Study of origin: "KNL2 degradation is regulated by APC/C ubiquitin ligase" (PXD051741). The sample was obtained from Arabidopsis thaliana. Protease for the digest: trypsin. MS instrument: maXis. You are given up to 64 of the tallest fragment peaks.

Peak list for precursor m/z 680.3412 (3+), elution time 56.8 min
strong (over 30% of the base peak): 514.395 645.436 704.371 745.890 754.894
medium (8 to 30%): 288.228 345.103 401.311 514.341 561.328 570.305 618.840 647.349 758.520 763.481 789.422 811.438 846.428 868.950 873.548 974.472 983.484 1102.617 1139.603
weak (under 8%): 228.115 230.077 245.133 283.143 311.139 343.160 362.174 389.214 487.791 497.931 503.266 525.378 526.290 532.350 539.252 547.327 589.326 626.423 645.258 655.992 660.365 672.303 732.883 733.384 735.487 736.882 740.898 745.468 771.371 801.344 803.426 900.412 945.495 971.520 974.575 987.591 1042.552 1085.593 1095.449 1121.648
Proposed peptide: YFVFDVEPPVGEATVGGQK
Probability: 0.99
Elemental formula: C95H139N21O29 | Monoisotopic mass: 2038.0048 Da | Precursor error: -1.5 ppm | Intensity explained: 15% | Cleavages seen: 10 of 18 | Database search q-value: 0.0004 | Observed mass: 2038.002 Da
Peak identities: 570.305 = y12++, 846.428 = y9+, 1139.603 = y12+, 1042.552 = y11+, 660.365 = y7+, 589.326 = y6+, 311.139 = b2+, 672.303 = b5+, 283.143 = a2+, 945.495 = y10+, 771.371 = b6+, 900.412 = b7+, 389.214 = y4+